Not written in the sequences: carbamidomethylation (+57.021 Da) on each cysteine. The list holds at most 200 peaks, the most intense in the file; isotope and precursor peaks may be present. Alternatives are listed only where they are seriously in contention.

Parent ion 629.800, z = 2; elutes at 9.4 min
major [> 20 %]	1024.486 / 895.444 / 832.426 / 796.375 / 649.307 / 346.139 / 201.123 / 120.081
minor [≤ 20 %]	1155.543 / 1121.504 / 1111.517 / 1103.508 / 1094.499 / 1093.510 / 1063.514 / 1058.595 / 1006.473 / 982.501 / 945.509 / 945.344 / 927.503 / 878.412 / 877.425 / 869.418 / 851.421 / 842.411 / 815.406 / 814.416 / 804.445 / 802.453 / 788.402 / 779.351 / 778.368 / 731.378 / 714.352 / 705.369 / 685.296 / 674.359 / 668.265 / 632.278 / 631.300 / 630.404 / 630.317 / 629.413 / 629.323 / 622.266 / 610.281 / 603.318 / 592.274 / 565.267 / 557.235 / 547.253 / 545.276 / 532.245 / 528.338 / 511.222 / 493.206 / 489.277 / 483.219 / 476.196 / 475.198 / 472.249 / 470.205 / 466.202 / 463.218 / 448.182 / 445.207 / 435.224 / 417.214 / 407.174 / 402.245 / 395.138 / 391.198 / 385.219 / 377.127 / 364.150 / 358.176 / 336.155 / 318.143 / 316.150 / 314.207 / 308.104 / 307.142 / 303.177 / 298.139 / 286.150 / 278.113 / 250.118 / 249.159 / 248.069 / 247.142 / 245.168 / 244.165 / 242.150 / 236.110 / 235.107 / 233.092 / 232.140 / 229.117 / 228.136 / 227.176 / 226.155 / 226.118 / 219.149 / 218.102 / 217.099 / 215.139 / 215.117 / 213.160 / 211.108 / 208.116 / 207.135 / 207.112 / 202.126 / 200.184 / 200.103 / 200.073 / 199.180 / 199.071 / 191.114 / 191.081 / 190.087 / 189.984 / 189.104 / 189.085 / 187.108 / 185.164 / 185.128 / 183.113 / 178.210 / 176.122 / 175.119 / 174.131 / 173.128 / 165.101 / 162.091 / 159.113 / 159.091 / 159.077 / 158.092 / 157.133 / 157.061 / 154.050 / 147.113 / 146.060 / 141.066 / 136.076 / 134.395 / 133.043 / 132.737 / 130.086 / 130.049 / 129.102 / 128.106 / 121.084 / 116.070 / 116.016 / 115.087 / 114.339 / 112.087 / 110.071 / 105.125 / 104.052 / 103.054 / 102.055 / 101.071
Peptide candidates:
* FSEVFCSVQR	confident, 99%
PTMs: only the fixed ones
Elemental formula: C55H83N15O17S
Theoretical neutral mass: 1257.5812 Da
Intensity explained: 68%
Cleavages seen: 9 of 9
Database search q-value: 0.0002
Fragment ions: Q immonium 101.071; E immonium 102.055; R-NH3 immonium 112.087; F immonium 120.081; F immonium iso1 121.084; C(cam) immonium 133.043; y1-NH3 158.092; SV-CO internal 159.113; y1 175.119; y1 iso1 176.122; SV internal 187.108; EV-CO internal 201.123; EV-CO internal iso1 202.126; a2 207.112; a2 iso1 208.116; EV-H2O internal 211.108; b2-H2O 217.099; b2-H2O iso1 218.102; VF-CO internal 219.149; VQ internal 228.136; EV internal 229.117; b2 235.107; b2 iso1 236.110; VF internal 247.142; CS internal 248.069; y2-NH3 286.150; y2 303.177; FC internal 308.104; y5-H2O²⁺ 316.150; a3 336.155; b3-H2O 346.139; b3 364.150; FCS-H2O internal 377.127; y3-NH3 385.219; FCS internal 395.138; y3 402.245; VFC internal 407.174; a4 435.224; b4-H2O 445.207; b4 463.218; y4-NH3 472.249; CSVQ internal 475.198; y4 489.277; y9-H2O²⁺ 547.253; b5-H2O 592.274; b5 610.281; y5-NH3 632.278; y5 649.307; y6-H2O 778.368; y6-NH3 779.351; y6 796.375; y7-NH3 878.412; y7 895.444; y8-H2O 1006.473; y8 1024.486; y9-H2O 1093.510; y9-NH3 1094.499; y9 1111.517

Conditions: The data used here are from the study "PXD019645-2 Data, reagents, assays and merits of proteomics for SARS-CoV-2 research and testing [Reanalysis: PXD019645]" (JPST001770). Digested with trypsin. The experiment used Orbitrap Fusion Lumos as its mass spectrometer.